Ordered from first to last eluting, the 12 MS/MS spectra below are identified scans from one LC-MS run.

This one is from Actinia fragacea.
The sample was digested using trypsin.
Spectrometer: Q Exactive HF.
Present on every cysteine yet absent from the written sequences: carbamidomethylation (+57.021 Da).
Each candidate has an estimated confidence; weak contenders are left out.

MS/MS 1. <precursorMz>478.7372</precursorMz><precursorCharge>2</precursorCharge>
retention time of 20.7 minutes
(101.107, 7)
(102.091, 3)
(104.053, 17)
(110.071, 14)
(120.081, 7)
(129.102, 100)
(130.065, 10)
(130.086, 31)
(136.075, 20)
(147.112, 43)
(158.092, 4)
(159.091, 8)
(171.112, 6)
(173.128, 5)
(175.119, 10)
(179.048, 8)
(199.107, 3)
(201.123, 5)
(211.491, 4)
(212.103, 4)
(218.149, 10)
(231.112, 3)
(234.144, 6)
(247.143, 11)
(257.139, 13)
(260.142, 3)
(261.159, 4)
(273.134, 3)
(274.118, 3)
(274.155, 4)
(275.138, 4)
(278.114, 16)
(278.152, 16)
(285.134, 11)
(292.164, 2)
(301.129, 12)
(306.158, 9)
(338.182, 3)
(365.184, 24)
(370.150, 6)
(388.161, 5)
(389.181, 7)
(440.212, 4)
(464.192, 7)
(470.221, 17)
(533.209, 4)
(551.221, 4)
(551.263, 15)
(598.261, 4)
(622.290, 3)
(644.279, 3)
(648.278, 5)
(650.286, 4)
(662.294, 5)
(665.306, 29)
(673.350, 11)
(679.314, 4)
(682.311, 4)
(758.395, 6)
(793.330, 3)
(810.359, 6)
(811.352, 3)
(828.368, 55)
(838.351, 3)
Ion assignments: 147.112 = y1 +K | 278.152 = y2 +M | 365.184 = y3 +S | 551.263 = y4 +W | 665.306 = y5 +N | 828.368 = y6 +Y | 292.164 = b2 +KY | 679.314 = b5 +NWS | 810.359 = b6 +M | 129.102 = y1-H2O | 130.086 = y1-NH3 | 260.142 = y2-H2O | 648.278 = y5-NH3 | 274.155 = b2-H2O | 275.138 = b2-NH3 | 389.181 = b3-NH3 | 662.294 = b5-NH3 | 793.330 = b6-NH3 | 101.107 = a1 | 470.221 = parent-NH3²⁺ | 273.134 = internal-NW-CO | 274.118 = internal-WS | 278.114 = internal-YN | 301.129 = internal-NW | 370.150 = internal-NWS-H2O | 388.161 = internal-NWS | 464.192 = internal-YNW | 551.221 = internal-YNWS | 104.053 = imm. M | 136.075 = imm. Y | 159.091 = imm. W
Sequence: KYNWSMK - 99%

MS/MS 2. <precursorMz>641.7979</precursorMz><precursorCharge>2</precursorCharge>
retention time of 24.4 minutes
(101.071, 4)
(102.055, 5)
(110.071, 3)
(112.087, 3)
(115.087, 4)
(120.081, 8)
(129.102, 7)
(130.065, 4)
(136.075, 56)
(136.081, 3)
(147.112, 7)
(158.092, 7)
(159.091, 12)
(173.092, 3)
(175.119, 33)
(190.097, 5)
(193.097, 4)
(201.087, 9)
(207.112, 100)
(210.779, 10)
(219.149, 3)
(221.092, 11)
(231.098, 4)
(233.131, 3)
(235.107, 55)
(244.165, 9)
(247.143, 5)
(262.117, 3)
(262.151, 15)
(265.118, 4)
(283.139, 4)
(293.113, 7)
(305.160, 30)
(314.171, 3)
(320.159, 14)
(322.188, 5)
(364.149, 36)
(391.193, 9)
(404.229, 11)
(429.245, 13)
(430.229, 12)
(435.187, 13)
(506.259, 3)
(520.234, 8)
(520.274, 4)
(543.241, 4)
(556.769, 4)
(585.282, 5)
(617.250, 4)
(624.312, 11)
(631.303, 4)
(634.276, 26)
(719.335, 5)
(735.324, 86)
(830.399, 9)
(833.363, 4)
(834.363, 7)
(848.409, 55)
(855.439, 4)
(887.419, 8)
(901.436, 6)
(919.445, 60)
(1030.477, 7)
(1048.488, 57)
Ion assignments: 175.119 = y1 +R | 262.151 = y2 +S | 391.193 = y3 +E | 520.234 = y4 +E | 634.276 = y5 +N | 735.324 = y6 +T | 848.409 = y7 +L | 919.445 = y8 +A | 1048.488 = y9 +E | 235.107 = b2 +AY | 364.149 = b3 +E | 435.187 = b4 +A | 158.092 = y1-NH3 | 617.250 = y5-NH3 | 830.399 = y7-H2O | 901.436 = y8-H2O | 1030.477 = y9-H2O | 631.303 = b6-H2O | 207.112 = a2 | 173.092 = internal-EA-CO | 201.087 = internal-EA | 265.118 = internal-YE-CO | 293.113 = internal-YE | 314.171 = internal-EAL | 102.055 = imm. E | 112.087 = imm. R-NH3 | 136.075 = imm. Y
Sequence: AYEALTNEESR - 99%

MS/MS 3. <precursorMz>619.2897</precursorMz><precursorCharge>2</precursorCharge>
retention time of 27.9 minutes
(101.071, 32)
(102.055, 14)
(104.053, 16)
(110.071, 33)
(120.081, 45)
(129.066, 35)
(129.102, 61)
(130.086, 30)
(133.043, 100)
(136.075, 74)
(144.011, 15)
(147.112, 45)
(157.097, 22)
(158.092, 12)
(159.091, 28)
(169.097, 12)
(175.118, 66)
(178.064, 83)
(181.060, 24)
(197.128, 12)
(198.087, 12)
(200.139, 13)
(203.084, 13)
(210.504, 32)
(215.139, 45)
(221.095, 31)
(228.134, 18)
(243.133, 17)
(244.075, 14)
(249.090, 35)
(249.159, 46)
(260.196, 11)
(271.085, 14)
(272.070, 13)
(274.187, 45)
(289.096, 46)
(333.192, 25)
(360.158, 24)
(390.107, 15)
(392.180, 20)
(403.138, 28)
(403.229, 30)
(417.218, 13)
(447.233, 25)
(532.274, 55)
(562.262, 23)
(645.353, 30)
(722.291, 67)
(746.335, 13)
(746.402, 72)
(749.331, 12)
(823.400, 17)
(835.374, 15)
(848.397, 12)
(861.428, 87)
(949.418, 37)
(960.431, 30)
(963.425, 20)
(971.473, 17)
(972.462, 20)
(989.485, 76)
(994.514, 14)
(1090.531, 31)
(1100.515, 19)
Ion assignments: 175.118 = y1 +R | 274.187 = y2 +V | 403.229 = y3 +E | 532.274 = y4 +E | 645.353 = y5 +L | 746.402 = y6 +T | 861.428 = y7 +D | 989.485 = y8 +Q | 1090.531 = y9 +T | 249.090 = b2 +M(ox)T | 158.092 = y1-NH3 | 971.473 = y8-H2O | 972.462 = y8-NH3 | 221.095 = a2 | 101.071 = imm. Q | 102.055 = imm. E | 104.053 = imm. M
Sequence: M(ox)TQDTLEEVR - 99%

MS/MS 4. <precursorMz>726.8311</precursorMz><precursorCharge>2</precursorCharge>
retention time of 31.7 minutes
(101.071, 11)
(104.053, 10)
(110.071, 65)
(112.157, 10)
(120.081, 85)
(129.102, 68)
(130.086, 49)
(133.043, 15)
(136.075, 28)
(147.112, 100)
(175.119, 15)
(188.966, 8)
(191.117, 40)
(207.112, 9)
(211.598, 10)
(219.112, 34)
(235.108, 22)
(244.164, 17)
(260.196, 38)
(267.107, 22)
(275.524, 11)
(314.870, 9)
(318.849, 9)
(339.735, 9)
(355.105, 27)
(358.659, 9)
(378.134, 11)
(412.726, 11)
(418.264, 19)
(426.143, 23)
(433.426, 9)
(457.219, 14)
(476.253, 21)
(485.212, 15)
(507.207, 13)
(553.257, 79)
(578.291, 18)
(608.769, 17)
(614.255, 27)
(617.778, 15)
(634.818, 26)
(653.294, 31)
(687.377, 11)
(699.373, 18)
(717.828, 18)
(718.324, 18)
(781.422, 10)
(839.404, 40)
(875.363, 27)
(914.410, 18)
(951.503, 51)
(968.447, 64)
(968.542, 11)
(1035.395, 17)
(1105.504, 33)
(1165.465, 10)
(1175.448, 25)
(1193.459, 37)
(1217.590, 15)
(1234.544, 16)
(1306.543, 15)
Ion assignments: 147.112 = y1 +K | 260.196 = y2 +I | 418.264 = y4 +SA | 578.291 = y5 +C | 839.404 = y7 +NF | 968.447 = y8 +E | 1105.504 = y9 +H | 553.257 = y9²⁺ | 1234.544 = y10 +E | 617.778 = y10²⁺ | 653.294 = y11²⁺ +A | 219.112 = b2 +FA | 485.212 = b4 +EH | 614.255 = b5 +E | 875.363 = b7 +NF | 1035.395 = b8 +C | 1193.459 = b10 +SA | 1306.543 = b11 +I | 129.102 = y1-H2O | 130.086 = y1-NH3 | 608.769 = y10-H2O²⁺ | 1175.448 = b10-H2O | 191.117 = a2 | 457.219 = a4 | 1165.465 = a10 | 717.828 = parent-H2O²⁺ | 267.107 = internal-EH | 110.071 = imm. H | 120.081 = imm. F | 133.043 = imm. C(cam) | 718.324 = parent-H2O²⁺ isotope
Sequence: FAEHENFCSAIK - 99%

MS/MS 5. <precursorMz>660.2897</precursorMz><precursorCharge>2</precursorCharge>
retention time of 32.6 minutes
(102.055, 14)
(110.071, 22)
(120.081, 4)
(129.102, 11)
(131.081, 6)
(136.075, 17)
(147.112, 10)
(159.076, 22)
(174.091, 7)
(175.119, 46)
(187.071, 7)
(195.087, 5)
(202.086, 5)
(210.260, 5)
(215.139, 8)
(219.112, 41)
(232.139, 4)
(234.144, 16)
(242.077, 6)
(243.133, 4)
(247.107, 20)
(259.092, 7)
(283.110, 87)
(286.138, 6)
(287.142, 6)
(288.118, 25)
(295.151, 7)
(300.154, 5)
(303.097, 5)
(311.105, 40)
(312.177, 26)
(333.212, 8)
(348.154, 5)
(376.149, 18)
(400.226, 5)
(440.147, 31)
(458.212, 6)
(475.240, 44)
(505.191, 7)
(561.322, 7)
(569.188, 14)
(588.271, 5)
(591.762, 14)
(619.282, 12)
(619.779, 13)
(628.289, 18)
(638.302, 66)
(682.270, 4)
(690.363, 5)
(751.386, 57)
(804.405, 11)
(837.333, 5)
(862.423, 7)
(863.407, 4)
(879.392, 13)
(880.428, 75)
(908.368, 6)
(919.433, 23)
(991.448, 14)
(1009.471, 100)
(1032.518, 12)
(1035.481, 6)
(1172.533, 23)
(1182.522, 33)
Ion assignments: 175.119 = y1 +R | 312.177 = y2 +H | 475.240 = y3 +Y | 638.302 = y4 +Y | 751.386 = y5 +L | 880.428 = y6 +E | 1009.471 = y7 +E | 1172.533 = y8 +Y | 311.105 = b2 +M(ox)Y | 440.147 = b3 +E | 569.188 = b4 +E | 682.270 = b5 +L | 295.151 = y2-NH3 | 458.212 = y3-NH3 | 862.423 = y6-H2O | 863.407 = y6-NH3 | 247.107 = b2-CH4SO | 376.149 = b3-CH4SO | 505.191 = b4-CH4SO | 283.110 = a2 | 628.289 = parent-CH4SO²⁺ | 215.139 = internal-EL-CO | 243.133 = internal-EL | 259.092 = internal-EE | 102.055 = imm. E | 110.071 = imm. H | 136.075 = imm. Y
Sequence: M(ox)YEELYYHR - 99%

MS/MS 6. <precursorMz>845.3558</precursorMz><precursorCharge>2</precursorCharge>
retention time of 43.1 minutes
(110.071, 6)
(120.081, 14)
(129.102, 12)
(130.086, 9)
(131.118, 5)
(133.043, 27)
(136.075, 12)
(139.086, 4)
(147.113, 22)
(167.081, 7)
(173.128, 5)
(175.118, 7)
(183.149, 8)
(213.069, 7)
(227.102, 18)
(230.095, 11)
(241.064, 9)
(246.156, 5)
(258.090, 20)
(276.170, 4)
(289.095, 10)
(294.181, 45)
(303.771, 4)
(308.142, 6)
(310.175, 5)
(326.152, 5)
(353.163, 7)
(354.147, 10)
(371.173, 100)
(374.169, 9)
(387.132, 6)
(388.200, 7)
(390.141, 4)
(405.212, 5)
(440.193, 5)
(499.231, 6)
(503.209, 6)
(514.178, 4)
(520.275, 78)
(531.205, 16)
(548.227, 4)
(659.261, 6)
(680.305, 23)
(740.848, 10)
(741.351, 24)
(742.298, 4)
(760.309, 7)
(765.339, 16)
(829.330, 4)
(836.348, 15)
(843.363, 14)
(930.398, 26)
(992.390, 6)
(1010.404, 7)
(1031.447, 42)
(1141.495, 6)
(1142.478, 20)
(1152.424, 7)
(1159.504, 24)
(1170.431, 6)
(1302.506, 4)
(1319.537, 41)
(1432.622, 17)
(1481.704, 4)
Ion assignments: 147.113 = y1 +K | 294.181 = y2 +F | 520.275 = y4 +PE | 680.305 = y5 +C | 843.363 = y6 +Y | 930.398 = y7 +S | 1031.447 = y8 +T | 1159.504 = y9 +Q | 1319.537 = y10 +C | 1432.622 = y11 +L | 765.339 = y12²⁺ +P | 258.090 = b2 +CP | 371.173 = b3 +L | 531.205 = b4 +C | 659.261 = b5 +Q | 760.309 = b6 +T | 1010.404 = b8 +SY | 1170.431 = b9 +C | 129.102 = y1-H2O | 130.086 = y1-NH3 | 276.170 = y2-H2O | 405.212 = y3-H2O | 1141.495 = y9-H2O | 1142.478 = y9-NH3 | 1302.506 = y10-NH3 | 353.163 = b3-H2O | 742.298 = b6-H2O | 829.330 = b7-H2O | 992.390 = b8-H2O | 1152.424 = b9-H2O | 133.043 = a1 | 230.095 = a2 | 503.209 = a4 | 836.348 = parent-H2O²⁺ | 227.102 = internal-PE | 289.095 = internal-CQ | 374.169 = internal-PEF | 387.132 = internal-CPE | 390.141 = internal-CQT | 499.231 = internal-PLCQ | 120.081 = imm. F | 136.075 = imm. Y
Sequence: CPLCQTSYCPEFK - 99%

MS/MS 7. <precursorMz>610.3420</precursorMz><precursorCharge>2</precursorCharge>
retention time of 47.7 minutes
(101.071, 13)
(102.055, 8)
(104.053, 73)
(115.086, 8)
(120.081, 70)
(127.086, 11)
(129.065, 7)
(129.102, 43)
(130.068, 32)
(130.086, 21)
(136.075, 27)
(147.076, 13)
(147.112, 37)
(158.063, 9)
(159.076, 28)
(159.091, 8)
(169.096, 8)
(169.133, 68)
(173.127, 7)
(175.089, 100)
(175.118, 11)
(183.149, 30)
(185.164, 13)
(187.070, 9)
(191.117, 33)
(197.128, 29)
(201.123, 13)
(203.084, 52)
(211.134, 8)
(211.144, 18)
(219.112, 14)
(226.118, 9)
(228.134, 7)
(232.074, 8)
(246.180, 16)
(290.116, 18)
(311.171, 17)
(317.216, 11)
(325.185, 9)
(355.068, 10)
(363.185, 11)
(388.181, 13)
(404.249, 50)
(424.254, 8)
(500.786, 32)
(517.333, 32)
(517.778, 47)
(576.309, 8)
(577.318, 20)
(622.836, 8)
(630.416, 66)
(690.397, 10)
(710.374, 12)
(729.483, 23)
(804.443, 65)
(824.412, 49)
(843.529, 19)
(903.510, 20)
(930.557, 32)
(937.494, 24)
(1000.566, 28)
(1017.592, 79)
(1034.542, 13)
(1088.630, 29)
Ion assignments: 147.112 = y1 +K | 317.216 = y3 +GL | 404.249 = y4 +S | 517.333 = y5 +I | 630.416 = y6 +L | 729.483 = y7 +V | 843.529 = y8 +N | 930.557 = y9 +S | 1017.592 = y10 +S | 1088.630 = y11 +A | 203.084 = b2 +MA | 290.116 = b3 +S | 129.102 = y1-H2O | 130.086 = y1-NH3 | 1000.566 = y10-NH3 | 500.786 = y10-NH3²⁺ | 175.089 = a2 | 159.076 = internal-AS | 173.127 = internal-IS-CO | 201.123 = internal-IS | 388.181 = internal-SSNV | 104.053 = imm. M
Sequence: MASSNVLISGLK - 99%

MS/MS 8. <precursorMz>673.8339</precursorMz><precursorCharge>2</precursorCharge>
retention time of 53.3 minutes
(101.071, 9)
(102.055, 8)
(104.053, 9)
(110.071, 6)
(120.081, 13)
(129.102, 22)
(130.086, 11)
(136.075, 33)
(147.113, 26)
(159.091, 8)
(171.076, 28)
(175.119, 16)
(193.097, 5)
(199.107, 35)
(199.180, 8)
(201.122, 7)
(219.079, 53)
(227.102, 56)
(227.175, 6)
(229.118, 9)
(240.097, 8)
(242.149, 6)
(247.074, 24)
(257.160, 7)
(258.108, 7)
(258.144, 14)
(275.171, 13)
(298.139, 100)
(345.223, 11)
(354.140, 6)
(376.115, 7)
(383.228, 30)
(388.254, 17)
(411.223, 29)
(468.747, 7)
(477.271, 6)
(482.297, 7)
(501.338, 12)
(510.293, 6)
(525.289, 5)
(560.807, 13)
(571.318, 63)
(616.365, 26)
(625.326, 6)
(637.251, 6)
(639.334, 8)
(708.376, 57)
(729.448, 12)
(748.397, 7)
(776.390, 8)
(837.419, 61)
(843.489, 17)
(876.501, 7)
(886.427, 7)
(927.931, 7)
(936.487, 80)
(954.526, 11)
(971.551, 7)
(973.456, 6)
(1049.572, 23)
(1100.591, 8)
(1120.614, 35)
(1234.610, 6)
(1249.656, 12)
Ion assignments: 147.113 = y1 +K | 275.171 = y2 +Q | 388.254 = y3 +L | 501.338 = y4 +I | 616.365 = y5 +D | 729.448 = y6 +I | 843.489 = y7 +N | 971.551 = y8 +Q | 1100.591 = y9 +E | 247.074 = b2 +DM | 376.115 = b3 +E | 129.102 = y1-H2O | 130.086 = y1-NH3 | 257.160 = y2-H2O | 258.144 = y2-NH3 | 954.526 = y8-NH3 | 477.271 = y8-H2O²⁺ | 219.079 = a2 | 101.071 = imm. Q | 102.055 = imm. E | 104.053 = imm. M
Sequence: DMEQNIDILQK - 99%

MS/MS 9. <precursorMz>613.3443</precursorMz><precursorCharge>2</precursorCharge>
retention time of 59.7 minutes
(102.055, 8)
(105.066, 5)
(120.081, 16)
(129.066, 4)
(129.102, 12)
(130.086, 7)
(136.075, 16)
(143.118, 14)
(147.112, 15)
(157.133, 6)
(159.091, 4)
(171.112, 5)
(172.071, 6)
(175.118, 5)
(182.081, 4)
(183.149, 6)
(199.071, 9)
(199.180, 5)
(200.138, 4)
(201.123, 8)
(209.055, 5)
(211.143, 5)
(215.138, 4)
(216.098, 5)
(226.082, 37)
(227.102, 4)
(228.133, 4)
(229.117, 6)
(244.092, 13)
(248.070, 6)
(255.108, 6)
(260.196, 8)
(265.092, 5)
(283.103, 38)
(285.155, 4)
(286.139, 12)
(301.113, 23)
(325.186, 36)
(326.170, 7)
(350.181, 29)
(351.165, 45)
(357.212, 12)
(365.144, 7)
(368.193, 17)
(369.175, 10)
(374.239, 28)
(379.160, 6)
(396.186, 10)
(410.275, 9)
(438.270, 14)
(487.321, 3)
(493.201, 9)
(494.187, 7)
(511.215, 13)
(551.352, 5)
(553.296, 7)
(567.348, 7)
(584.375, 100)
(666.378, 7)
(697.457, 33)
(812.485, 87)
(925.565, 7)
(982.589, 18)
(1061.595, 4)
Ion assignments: 147.112 = y1 +K | 260.196 = y2 +I | 374.239 = y3 +N | 487.321 = y4 +I | 584.375 = y5 +P | 697.457 = y6 +L | 812.485 = y7 +D | 925.565 = y8 +I | 982.589 = y9 +G | 244.092 = b2 +EN | 301.113 = b3 +G | 129.102 = y1-H2O | 130.086 = y1-NH3 | 357.212 = y3-NH3 | 567.348 = y5-NH3 | 226.082 = b2-H2O | 283.103 = b3-H2O | 396.186 = b4-H2O | 511.215 = b5-H2O | 102.055 = a1 | 216.098 = a2 | 143.118 = internal-GI-CO | 171.112 = internal-GI | 172.071 = internal-NG | 183.149 = internal-LP-CO | 200.138 = internal-IN-CO | 201.123 = internal-ID-CO | 211.143 = internal-LP | 228.133 = internal-IN | 229.117 = internal-ID | 285.155 = internal-NGI | 286.139 = internal-GID | 325.186 = internal-PIN | 326.170 = internal-DLP | 438.270 = internal-LPIN
Sequence: ENGIDLPINIK - 99%

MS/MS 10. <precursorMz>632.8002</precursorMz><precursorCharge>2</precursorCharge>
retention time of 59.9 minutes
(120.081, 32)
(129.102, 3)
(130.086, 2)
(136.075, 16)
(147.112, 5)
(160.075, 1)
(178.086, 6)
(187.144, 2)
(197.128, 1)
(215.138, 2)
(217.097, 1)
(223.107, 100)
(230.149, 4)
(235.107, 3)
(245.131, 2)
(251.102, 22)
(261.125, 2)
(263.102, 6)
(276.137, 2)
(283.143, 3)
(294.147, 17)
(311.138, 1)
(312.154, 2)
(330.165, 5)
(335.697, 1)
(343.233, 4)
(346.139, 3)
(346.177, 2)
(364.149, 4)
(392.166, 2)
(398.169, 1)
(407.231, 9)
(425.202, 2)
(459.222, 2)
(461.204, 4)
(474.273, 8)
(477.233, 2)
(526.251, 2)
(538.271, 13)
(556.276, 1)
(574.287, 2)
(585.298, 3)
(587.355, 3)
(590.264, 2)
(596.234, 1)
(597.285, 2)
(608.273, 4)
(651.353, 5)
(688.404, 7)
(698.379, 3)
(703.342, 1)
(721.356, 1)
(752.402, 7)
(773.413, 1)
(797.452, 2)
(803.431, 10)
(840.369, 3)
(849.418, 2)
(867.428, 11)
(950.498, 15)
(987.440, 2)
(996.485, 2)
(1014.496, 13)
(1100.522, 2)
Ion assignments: 147.112 = y1 +K | 294.147 = y2 +M(ox) | 407.231 = y3 +I | 538.271 = y4 +M | 651.353 = y5 +I | 752.402 = y6 +T | 867.428 = y7 +D | 1014.496 = y8 +F | 251.102 = b2 +SY | 398.169 = b3 +F | 129.102 = y1-H2O | 130.086 = y1-NH3 | 230.149 = y2-CH4SO | 276.137 = y2-H2O | 343.233 = y3-CH4SO | 474.273 = y4-CH4SO | 587.355 = y5-CH4SO | 688.404 = y6-CH4SO | 803.431 = y7-CH4SO | 849.418 = y7-H2O | 950.498 = y8-CH4SO | 996.485 = y8-H2O | 596.234 = b5-H2O | 223.107 = a2 | 187.144 = internal-TI-CO | 197.128 = internal-TI-H2O | 215.138 = internal-TI | 235.107 = internal-FD-CO | 245.131 = internal-IM | 261.125 = internal-IM(ox) | 263.102 = internal-FD | 283.143 = internal-YF-CO | 311.138 = internal-YF | 312.154 = internal-DTI-H2O | 330.165 = internal-DTI | 346.139 = internal-FDT-H2O | 346.177 = internal-TIM | 364.149 = internal-FDT | 392.166 = internal-MIM(ox) | 461.204 = internal-DTIM | 477.233 = internal-FDTI | 120.081 = imm. F | 136.075 = imm. Y
Sequence: SYFDTIMIM(ox)K - 99%
Looks chimeric with: DKLNNLVLFDQATYDK/3 at m/z 633.00, with 425.202 = y3 | 526.251 = y4 | 585.298 = b5 | 597.285 = y5 | 698.379 = b6 | 797.452 = b7 | 840.369 = y7 | 987.440 = y8 | 1100.522 = y9

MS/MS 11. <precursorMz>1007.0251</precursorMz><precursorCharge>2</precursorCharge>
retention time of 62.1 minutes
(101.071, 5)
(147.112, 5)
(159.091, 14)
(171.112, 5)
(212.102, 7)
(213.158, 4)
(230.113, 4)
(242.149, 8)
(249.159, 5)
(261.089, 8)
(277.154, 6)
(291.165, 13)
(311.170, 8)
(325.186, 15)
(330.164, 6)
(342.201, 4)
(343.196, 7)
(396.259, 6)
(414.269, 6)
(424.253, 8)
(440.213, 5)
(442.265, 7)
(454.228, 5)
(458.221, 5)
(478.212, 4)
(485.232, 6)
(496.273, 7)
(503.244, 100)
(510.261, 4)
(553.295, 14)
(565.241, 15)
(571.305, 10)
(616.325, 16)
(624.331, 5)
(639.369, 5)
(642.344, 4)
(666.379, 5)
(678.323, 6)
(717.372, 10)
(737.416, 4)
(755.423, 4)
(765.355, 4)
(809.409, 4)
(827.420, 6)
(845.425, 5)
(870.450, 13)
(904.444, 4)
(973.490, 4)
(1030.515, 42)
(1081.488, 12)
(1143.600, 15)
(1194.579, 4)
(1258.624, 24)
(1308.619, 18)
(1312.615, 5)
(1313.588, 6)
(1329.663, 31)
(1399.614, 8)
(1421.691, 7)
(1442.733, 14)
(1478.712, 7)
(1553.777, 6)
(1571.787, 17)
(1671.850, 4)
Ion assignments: 147.112 = y1 +K | 291.165 = y3 +GS | 503.244 = y5 +PD | 616.325 = y6 +L | 717.372 = y7 +T | 845.425 = y8 +Q | 973.490 = y9 +Q | 1030.515 = y10 +G | 1143.600 = y11 +I | 1258.624 = y12 +D | 1329.663 = y13 +A | 1442.733 = y14 +L | 1571.787 = y15 +E | 171.112 = b2 +LG | 242.149 = b3 +A | 343.196 = b4 +T | 442.265 = b5 +V | 571.305 = b6 +E | 755.423 = b8 +LA | 870.450 = b9 +D | 485.232 = y5-H2O | 827.420 = y8-H2O | 1312.615 = y13-NH3 | 1553.777 = y15-H2O | 325.186 = b4-H2O | 424.253 = b5-H2O | 553.295 = b6-H2O | 666.379 = b7-H2O | 737.416 = b8-H2O | 414.269 = a5 | 212.102 = internal-QT-H2O | 230.113 = internal-QT | 330.164 = internal-TVE | 342.201 = internal-VEL | 101.071 = imm. Q
Sequence: LGATVELADIGQQTLPDGSK - 99%

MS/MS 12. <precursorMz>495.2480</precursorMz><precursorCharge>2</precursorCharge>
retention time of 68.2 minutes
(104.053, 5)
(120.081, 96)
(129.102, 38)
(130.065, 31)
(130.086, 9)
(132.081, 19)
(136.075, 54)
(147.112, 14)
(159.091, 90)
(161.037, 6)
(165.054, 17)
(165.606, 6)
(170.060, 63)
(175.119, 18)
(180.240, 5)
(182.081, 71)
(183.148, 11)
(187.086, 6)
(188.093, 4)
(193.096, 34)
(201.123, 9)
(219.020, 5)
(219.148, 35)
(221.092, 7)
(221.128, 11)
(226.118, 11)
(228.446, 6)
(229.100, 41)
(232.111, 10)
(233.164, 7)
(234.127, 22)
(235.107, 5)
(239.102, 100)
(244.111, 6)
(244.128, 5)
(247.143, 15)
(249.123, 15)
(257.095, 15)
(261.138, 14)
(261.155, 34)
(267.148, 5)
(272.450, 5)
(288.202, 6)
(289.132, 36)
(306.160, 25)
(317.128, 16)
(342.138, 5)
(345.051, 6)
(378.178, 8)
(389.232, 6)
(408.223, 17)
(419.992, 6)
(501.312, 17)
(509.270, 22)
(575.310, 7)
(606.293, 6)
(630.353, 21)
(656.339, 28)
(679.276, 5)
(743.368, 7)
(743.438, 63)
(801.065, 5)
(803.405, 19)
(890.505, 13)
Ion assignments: 147.112 = y1 +K | 261.155 = y2 +N | 408.223 = y3 +F | 509.270 = y4 +T | 656.339 = y5 +F | 803.405 = y6 +F | 129.102 = y1-H2O | 130.086 = y1-NH3 | 244.128 = y2-NH3 | 306.160 = a2 | 120.081 = imm. F | 159.091 = imm. W
Sequence: WFFTFNK - 99%